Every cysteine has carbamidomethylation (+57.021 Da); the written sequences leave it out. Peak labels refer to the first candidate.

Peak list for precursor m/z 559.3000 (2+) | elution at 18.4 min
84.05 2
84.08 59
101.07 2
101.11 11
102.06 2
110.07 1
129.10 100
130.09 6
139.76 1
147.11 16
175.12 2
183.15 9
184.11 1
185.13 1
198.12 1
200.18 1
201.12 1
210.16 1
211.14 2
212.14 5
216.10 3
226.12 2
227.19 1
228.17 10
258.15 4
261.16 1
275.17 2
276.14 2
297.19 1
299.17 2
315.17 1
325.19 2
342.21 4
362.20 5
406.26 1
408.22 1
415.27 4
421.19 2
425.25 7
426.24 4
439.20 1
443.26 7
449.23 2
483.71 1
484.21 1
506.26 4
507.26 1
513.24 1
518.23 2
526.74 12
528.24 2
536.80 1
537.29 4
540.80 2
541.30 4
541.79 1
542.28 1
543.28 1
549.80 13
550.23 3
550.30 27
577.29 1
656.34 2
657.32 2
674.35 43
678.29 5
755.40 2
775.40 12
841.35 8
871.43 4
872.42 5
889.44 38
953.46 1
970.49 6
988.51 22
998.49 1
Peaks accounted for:
  147.11 y1
  275.17 y2
  362.20 y3
  449.23 y4
  506.26 y5
  577.29 y6
  674.35 y7
  775.40 y8
  889.44 y9
  988.51 y10
  228.17 b2
  342.21 b3
  443.26 b4
  755.40 b8
  970.49 b10
  129.10 y1-18
  130.09 y1-17
  258.15 y2-17
  656.34 y7-18
  657.32 y7-17
  871.43 y9-18
  872.42 y9-17
  210.16 b2-18
  211.14 b2-17
  325.19 b3-17
  425.25 b4-18
  426.24 b4-17
  953.46 b10-17
  101.11 a1
  200.18 a2
  415.27 a4
  549.80 p-18^2+
  550.30 p-17^2+
  216.10 internal NT
  226.12 internal PAG
  315.17 internal VNT
  528.24 internal PAGSSQ
  84.05 imm. Q-17
  84.08 imm. K-17
  101.07 imm. Q
Top hit: KVNTPAGSSQK picked at isotope +1
Conf.: 90%
Molecular formula: C46H81N15O17 | Monoisotopic mass: 1115.5935 Da

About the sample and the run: Sample origin: Homo sapiens. Conditions of this sample: material: glioblastoma cell line cells. The data were collected using HCD fragmentation.